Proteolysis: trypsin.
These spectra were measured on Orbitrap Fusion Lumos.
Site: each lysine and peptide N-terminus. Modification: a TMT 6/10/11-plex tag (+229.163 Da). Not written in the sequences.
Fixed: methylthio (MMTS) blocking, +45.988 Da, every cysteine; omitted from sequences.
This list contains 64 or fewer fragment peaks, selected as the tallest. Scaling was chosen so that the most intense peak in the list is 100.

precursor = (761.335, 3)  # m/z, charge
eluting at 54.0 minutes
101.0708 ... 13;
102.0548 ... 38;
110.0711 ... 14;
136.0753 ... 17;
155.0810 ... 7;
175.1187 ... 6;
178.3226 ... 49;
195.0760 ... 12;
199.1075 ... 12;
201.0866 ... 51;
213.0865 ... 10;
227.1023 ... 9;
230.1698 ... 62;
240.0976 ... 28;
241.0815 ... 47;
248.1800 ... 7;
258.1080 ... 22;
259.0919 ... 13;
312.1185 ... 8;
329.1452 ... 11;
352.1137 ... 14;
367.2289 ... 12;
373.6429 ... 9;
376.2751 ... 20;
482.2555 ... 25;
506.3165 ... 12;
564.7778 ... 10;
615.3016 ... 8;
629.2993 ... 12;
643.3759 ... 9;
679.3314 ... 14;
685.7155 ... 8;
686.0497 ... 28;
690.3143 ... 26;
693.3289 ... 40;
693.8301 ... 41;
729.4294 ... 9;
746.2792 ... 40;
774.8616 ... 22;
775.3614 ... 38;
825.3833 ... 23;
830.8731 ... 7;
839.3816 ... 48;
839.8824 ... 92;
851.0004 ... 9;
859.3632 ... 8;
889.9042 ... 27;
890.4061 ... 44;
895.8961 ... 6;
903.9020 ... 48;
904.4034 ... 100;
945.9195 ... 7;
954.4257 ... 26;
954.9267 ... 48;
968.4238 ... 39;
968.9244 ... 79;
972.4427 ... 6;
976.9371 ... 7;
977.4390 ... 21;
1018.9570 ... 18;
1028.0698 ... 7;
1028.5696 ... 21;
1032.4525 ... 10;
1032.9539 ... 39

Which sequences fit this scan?
HDCDLLREQYEEEQEA
Assignment confidence: almost certain, 99%

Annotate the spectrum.
imm Q (101.0708) | imm E (102.0548) | imm H (110.0711) | imm Y (136.0753) | y2-18 (201.0866) | intact tag (230.1698) | y3-18 (329.1452) | b1 (367.2289) | b4(2+) (373.6429) | b2 (482.2555) | b7(2+) (564.7778) | b8(2+) (629.2993) | b9(2+) (693.3289) | b9(2+) 13C (693.8301) | b4 (746.2792) | b10(2+) (774.8616) | b10(2+) 13C (775.3614) | b11-17(2+) (830.8731) | b11(2+) (839.3816) | b11(2+) 13C (839.8824) | b5 (859.3632) | b12(2+) (903.9020) | b12(2+) 13C (904.4034) | b13(2+) (968.4238) | b13(2+) 13C (968.9244) | b6 (972.4427) | b14(2+) (1032.4525)

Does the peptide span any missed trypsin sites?
Total missed: 1 (after R7).

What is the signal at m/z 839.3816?
m/z 839.3816, ion b11(2+), the first 11 residues (HDCDLLREQYE), charge 2+.

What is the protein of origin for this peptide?
Myosin-4 (Myh4, Q5SX39), residues 1342 to 1357 (other genes whose proteins hold it: 1).

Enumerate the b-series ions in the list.
b1, b2, b4, b5, b6, b7, b8, b9, b10, b11, b12, b13 and b14.